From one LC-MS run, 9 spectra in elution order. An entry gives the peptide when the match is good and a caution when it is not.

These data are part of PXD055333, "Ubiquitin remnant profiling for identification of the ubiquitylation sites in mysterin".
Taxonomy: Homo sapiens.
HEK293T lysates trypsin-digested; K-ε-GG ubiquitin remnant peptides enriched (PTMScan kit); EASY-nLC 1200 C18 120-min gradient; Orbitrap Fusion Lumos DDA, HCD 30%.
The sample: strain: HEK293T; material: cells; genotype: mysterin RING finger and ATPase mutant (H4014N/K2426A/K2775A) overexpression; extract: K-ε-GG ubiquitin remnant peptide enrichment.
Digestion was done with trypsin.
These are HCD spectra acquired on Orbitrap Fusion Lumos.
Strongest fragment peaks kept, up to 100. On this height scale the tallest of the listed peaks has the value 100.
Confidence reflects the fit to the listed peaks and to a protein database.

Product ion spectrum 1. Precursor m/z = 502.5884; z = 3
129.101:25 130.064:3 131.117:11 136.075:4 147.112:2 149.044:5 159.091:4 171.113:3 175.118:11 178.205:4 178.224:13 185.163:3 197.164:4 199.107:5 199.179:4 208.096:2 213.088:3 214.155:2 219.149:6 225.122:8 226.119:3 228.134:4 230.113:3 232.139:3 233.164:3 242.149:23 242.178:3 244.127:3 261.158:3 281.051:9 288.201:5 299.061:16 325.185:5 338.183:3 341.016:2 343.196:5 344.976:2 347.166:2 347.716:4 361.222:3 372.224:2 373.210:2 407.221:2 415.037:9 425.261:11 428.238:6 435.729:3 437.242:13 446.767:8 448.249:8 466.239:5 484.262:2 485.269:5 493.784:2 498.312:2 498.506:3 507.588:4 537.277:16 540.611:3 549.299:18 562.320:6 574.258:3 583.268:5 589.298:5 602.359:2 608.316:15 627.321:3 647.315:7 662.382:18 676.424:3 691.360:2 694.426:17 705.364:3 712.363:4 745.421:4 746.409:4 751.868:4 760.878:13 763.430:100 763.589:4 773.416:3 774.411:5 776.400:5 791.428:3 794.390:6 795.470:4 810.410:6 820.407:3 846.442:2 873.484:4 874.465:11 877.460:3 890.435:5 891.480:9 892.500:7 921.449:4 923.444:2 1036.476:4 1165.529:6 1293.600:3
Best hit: KDPK(gg)EWAAQYR (prob. 0.85); something else (prob. 0.15)
Organism: Homo sapiens
Precursor neutral mass: 1504.743 Da
Peaks accounted for: imm(Y) at 136.075; imm(W) at 159.091; y1 at 175.118; b2-H2O at 226.119; b2 at 244.127; y2 at 338.183; y3 at 466.239; y4 at 537.277; y5 at 608.316; b5 at 712.363; y6 at 794.390; y7 at 923.444

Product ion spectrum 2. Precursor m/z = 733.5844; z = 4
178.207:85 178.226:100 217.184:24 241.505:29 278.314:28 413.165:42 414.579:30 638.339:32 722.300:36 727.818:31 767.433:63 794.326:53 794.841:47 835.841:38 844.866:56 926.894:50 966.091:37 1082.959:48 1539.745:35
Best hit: LLKPGEEPSEYTDEEDTK(gg)DHNKQD (prob. 0.30); LLKPGEEPSEYTDEEDTKDHNK(gg)QD (prob. 0.30); something else (prob. 0.40)
These differ only in where the modification sits.
Precursor neutral mass: 2930.308 Da
Peaks accounted for under the best match: y17+++ at 722.300; y11-H2O++ at 727.818; b7 at 767.433; y12++ at 794.326; y13-H2O++ at 835.841; y13++ at 844.866; y17++ at 1082.959

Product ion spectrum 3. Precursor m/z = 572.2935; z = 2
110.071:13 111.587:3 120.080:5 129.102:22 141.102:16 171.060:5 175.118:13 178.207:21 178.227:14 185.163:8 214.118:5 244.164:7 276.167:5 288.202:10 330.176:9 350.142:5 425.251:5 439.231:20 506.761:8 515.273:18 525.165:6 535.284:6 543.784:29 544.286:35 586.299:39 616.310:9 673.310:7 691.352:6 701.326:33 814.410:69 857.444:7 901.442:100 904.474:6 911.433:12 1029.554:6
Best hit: K(gg)SLDFYTR (prob. 0.99)
Organism: Homo sapiens
Precursor neutral mass: 1142.572 Da
Peaks accounted for: imm(F) at 120.080; y1 at 175.118; y2 at 276.167; b2 at 330.176; b3-H2O at 425.251; y3 at 439.231; y4 at 586.299; y5 at 701.326; y6 at 814.410; y7 at 901.442

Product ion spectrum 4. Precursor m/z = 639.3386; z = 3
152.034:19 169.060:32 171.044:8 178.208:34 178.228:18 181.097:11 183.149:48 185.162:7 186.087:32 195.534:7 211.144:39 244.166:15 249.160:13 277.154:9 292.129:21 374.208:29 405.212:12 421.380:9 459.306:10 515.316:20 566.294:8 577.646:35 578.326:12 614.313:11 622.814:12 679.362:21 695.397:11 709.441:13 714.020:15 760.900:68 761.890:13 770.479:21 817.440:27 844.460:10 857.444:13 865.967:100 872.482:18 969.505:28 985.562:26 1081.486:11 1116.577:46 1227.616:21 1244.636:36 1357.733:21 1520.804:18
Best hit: GQPIYIQFSNHKELK(gg) (prob. 0.70); GQPIYIQFSNHK(gg)ELK (prob. 0.30)
These differ only in where the modification sits.
Organism: Homo sapiens
Precursor neutral mass: 1914.994 Da
Peaks accounted for under the best match: b2-NH3 at 169.060; internal-PI-CO at 183.149; b2 at 186.087; internal-PI at 211.144; internal-IY-CO at 249.160; internal-IY at 277.154; internal-PIY at 374.208; internal-YIQ at 405.212; y13+++ at 577.646; y9-NH3++ at 614.313; y9++ at 622.814; y10++ at 679.362; y11++ at 760.900; y12++ at 817.440; y13-NH3++ at 857.444; y13++ at 865.967; y7 at 969.505; y8 at 1116.577; y9-NH3 at 1227.616; y9 at 1244.636; y10 at 1357.733; y11 at 1520.804

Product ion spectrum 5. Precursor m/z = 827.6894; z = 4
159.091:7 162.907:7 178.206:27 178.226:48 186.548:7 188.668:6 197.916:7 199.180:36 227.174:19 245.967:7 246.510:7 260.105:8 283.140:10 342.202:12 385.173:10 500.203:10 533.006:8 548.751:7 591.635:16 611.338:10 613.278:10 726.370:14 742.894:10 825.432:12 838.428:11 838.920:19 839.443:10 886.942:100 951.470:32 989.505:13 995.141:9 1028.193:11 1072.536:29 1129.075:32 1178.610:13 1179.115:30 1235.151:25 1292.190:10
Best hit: LLDPSAEIIVLK(gg)EPPTIRPNSPYDLC(cam)SR (prob. 0.90)
Organism: Homo sapiens
Precursor neutral mass: 3306.728 Da
Peaks accounted for: a2 at 199.180; b2 at 227.174; b3 at 342.202; internal-PSAE at 385.173; y15+++ at 591.635; internal-PSAEII at 611.338; b7 at 726.370; y14++ at 838.428; b8 at 839.443; y15++ at 886.942; y16++ at 951.470; y25+++ at 989.505; y17++ at 1072.536; y18++ at 1129.075; y19++ at 1178.610; y19++ isotope at 1179.115; y20++ at 1235.151

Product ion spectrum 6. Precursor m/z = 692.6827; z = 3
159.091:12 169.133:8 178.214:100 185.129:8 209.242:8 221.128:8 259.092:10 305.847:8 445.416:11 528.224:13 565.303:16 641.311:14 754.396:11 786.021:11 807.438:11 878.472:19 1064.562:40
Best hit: EEPVDTDLIWAK(gg)MLSSK (prob. 0.90)
Organism: Homo sapiens
Precursor neutral mass: 2075.026 Da
Peaks accounted for: imm(W) at 159.091; b2 at 259.092; y5 at 565.303; internal-PVDTDL at 641.311; y6 at 807.438; y7 at 878.472; y8 at 1064.562

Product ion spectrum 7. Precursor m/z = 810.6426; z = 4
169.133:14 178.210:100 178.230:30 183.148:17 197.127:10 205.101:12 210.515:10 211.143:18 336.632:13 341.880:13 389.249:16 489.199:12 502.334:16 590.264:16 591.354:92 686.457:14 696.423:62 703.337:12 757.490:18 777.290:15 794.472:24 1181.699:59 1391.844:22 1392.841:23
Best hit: TMLEDLGMDDEGDDDPVPLPNVNAAILK(gg)K (prob. 0.85); something else (prob. 0.15)
Organism: Homo sapiens
Precursor neutral mass: 3238.541 Da
Peaks accounted for: internal-PV-CO at 169.133; internal-PL-CO at 183.148; internal-PV at 197.127; a2 at 205.101; internal-PL at 211.143; y2 at 389.249; internal-MLED at 489.199; y3 at 502.334; y10++ at 591.354; y5 at 686.457; y12++ at 696.423; b6 at 703.337; y6 at 757.490; y14++ at 794.472; y10 at 1181.699; y12 at 1391.844; y12 isotope at 1392.841

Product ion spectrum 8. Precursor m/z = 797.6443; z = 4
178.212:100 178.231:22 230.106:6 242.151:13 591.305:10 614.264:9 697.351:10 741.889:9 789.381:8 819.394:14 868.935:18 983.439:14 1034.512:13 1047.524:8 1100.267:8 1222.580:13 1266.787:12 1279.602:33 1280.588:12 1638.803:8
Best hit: QLYPSC(cam)SFIQNLVSASLGSTSK(gg)NTSPMR (prob. 0.90)
Organism: Homo sapiens
Precursor neutral mass: 3186.548 Da
Peaks accounted for: b2 at 242.151; y15++ at 819.394; y16++ at 868.935; b8 at 983.439; y8 at 1034.512; y10 at 1222.580; y11 at 1279.602

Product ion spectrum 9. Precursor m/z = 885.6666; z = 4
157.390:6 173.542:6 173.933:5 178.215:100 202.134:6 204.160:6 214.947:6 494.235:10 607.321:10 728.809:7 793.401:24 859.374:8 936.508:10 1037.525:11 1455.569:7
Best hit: DLQHIWPFM(ox)YGDYIAYDC(cam)WLGK(gg)VYDLK (prob. 0.55); something else (prob. 0.45)
Precursor neutral mass: 3538.637 Da
Peaks accounted for: b4 at 494.235; b5 at 607.321; b6 at 793.401; y7 at 936.508; b8 at 1037.525